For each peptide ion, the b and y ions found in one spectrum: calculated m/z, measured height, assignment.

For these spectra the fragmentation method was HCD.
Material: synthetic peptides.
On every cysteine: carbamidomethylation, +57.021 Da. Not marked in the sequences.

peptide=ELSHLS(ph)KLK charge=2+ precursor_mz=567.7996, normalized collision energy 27
147.113|100 [y1+]
243.134|28 [b2+]
260.197|34 [y2+]
330.166|10 [b3+]
388.292|12 [y3+]
403.220|24 [y6++]
446.736|67 [y7++]
467.225|19 [b4+]
503.278|17 [y8++]
555.290|21 [y4+]
580.309|21 [b5+]
668.374|10 [y5+]
805.433|11 [y6+]
892.465|46 [y7+]
988.486|12 [b8+]

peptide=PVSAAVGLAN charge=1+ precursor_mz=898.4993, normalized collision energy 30
197.128|17 [b2+]
284.160|25 [b3+]
355.198|34 [b4+]
374.203|4 [y4+]
426.235|100 [b5+]
473.272|10 [y5+]
525.303|35 [b6+]
544.309|6 [y6+]
582.325|10 [b7+]
702.378|2 [y8+]

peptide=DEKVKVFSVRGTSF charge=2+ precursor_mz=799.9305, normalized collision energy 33
166.086|11 [y1+]
245.077|14 [b2+]
253.118|5 [y2+]
373.172|31 [b3+]
472.240|87 [b4+]
564.314|11 [y10++]
567.289|7 [y5+]
594.840|6 [b10++]
600.335|7 [b5+]
613.848|4 [y11++]
666.357|10 [y6+]
673.875|4 [b12++]
677.896|21 [y12++]
699.404|15 [b6+]
742.417|22 [y13++]
753.389|38 [y7+]
846.472|4 [b7+]
900.457|92 [y8+]
999.526|91 [y9+]
1127.621|100 [y10+]
1226.689|35 [y11+]
1354.784|3 [y12+]

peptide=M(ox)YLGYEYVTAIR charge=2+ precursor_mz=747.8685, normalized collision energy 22
175.119|9 [y1+]
288.203|6 [y2+]
311.106|71 [b2+]
359.240|10 [y3+]
424.190|89 [b3+]
460.288|22 [y4+]
481.212|13 [b4+]
559.356|13 [y5+]
592.819|5 [y10++]
644.275|12 [b5+]
674.351|1 [y11++]
722.420|25 [y6+]
773.317|8 [b6+]
851.462|33 [y7+]
936.381|4 [b7+]
1014.525|21 [y8+]
1035.449|6 [b8+]
1071.547|100 [y9+]
1136.497|2 [b9+]
1184.631|42 [y10+]
1207.534|1 [b10+]
1320.618|2 [b11+]
1347.694|3 [y11+]